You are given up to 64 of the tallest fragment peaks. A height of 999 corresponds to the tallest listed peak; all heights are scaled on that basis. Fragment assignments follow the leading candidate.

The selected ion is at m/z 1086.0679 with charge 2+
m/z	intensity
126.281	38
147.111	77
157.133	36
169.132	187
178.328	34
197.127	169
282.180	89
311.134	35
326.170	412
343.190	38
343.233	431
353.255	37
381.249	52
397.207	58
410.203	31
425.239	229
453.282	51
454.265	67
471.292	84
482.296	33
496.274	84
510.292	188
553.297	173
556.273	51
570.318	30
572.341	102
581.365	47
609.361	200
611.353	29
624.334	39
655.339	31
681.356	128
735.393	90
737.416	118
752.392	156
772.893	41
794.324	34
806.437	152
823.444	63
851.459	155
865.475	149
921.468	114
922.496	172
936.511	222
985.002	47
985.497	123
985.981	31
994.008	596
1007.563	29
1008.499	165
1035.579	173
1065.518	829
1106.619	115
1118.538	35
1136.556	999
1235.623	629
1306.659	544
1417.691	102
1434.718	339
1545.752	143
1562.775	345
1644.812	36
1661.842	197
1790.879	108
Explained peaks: 147.11 [y1 +K], 343.23 [y3 +PV], 471.29 [y4 +Q], 572.34 [y5 +T], 806.44 [y7 +AY], 921.47 [y8 +D], 1008.50 [y9 +S], 1065.52 [y10 +G], 1136.56 [y11 +A], 1235.62 [y12 +V], 1306.66 [y13 +A], 1434.72 [y14 +Q], 1562.78 [y15 +Q], 1661.84 [y16 +V], 1790.88 [y17 +E], 994.01 [y19^2+ +PV], 282.18 [b3 +ALP], 381.25 [b4 +V], 510.29 [b5 +E], 609.36 [b6 +V], 737.42 [b7 +Q], 865.48 [b8 +Q], 936.51 [b9 +A], 1035.58 [b10 +V], 1106.62 [b11 +A], 453.28 [y4-H2O], 454.27 [y4-NH3], 1118.54 [y11-H2O], 1417.69 [y14-NH3], 1545.75 [y15-NH3], 772.89 [y15-H2O^2+], 1644.81 [y16-NH3], 985.00 [y19-H2O^2+], 985.50 [y19-NH3^2+], 157.13 [a2], 353.26 [a4], 482.30 [a5], 581.37 [a6], 169.13 [internal PV-CO], 197.13 [internal PV], 326.17 [internal PVE], 425.24 [internal PVEV], 553.30 [internal PVEVQ], 681.36 [internal PVEVQQ]
Match: ALPVEVQQAVAGSDAYTQPVK, firm
Elemental formula: C96H155N25O32
Monoisotopic mass: 2170.1270 Da
Explained intensity: 88%
Backbone bonds with an ion: 17 of 20
Order not shown by the fragments: A1-L2, A15-Y16, P19-V20

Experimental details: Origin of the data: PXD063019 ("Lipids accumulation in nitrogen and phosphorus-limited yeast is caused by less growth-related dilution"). Species in the dataset: Yarrowia lipolytica and Rhodotorula toruloides. Sample details: strain: IFO0880; material: cells; method: label-free data-dependent acquisition, Orbitrap Fusion Lumos. The peptides come from proteins digested with trypsin. Fragmented using HCD.